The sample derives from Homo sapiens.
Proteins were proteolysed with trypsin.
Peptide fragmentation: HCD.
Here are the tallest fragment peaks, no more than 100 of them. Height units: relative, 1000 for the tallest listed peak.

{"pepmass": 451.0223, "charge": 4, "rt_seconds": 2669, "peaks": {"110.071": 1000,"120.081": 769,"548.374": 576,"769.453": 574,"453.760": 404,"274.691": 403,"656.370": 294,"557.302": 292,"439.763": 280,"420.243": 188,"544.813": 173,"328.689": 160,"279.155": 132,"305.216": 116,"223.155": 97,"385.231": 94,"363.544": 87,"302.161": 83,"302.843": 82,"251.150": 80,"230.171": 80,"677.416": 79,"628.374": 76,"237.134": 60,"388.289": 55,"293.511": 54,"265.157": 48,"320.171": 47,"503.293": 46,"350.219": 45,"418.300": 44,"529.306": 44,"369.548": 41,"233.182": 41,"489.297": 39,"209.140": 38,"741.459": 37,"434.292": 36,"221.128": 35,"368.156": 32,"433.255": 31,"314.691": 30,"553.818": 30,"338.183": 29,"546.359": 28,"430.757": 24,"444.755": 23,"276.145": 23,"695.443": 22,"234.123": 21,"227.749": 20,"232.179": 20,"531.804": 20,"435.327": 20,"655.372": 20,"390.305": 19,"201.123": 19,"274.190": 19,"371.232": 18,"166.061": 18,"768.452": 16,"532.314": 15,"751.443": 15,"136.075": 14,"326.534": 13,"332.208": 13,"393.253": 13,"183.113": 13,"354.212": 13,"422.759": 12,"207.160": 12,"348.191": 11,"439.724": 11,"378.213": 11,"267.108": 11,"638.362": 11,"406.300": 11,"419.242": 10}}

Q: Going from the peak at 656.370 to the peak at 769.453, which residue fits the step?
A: The match is leucine or isoleucine (L/I): gap 113.083, residue mass 113.084.

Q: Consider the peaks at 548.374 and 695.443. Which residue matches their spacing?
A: The gap equals 147.069 and corresponds to phenylalanine (F), which has a residue mass of 147.068.

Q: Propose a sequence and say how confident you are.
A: [+304.2071]-DHVLHVTFPK[+304.2071], 99%

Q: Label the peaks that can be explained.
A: 110.07 = immonium H, 120.08 = immonium F, 548.37 = y(2), 769.45 = b(4), 453.76 = b(5)++, 274.69 = y(2)++, 656.37 = b(3), 557.30 = b(2), 420.24 = b(1), 544.81 = b(7)-H2O++, 328.69 = b(3)++, 279.16 = b(2)++, 305.22 = whole tag, 223.16 = int LH-CO, 385.23 = b(4)++, 302.84 = b(5)+++, 251.15 = int LH, 628.37 = a(3), 237.13 = int HV, 320.17 = int HVT-H2O, 503.29 = b(6)++, 350.22 = int HVL, 529.31 = a(2), 369.55 = b(7)+++, 209.14 = int HV-CO, 741.46 = a(4), 434.29 = y(1)-NH3, 553.82 = b(7)++, 338.18 = int HVT, 444.76 = b(5)-H2O++, 695.44 = y(3), 201.12 = int VT, 751.44 = b(4)-H2O, 183.11 = int VT-H2O, 348.19 = int VTF, 638.36 = b(3)-H2O

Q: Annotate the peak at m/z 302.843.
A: m/z: 302.843 | Ion: b(5)+++ | Description: the first 5 residues (DHVLH), charge 3+

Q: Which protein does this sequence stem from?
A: Poly(A)-specific ribonuclease PARN (PARN, O95453), residues 445 to 454.

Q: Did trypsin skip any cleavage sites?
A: Zero missed sites.